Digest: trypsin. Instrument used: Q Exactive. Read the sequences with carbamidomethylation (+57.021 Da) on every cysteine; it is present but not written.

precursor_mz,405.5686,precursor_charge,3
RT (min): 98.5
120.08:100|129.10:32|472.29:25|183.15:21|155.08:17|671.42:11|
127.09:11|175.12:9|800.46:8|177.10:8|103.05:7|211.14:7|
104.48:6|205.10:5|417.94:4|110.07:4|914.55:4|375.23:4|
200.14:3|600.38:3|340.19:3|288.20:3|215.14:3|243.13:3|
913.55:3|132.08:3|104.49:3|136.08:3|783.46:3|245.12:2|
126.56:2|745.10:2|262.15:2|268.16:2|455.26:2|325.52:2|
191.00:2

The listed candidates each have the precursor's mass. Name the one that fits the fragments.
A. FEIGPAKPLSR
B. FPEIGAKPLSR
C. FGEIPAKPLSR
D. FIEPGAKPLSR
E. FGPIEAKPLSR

Candidate E, FGPIEAKPLSR.

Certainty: high, 99%
Ions assigned: 120.08 immonium F | 127.09 internal GP-28 | 155.08 internal GP | 175.12 y1 | 177.10 a2 | 183.15 internal PI-28 | 200.14 internal AK | 205.10 b2 | 211.14 internal PI | 215.14 internal IE-28 | 243.13 internal IE | 245.12 y2-17 | 262.15 y2 | 268.16 internal GPI | 340.19 internal PIE | 375.23 y3 | 455.26 y4-17 | 472.29 y4 | 600.38 y5 | 671.42 y6 | 800.46 y7 | 913.55 y8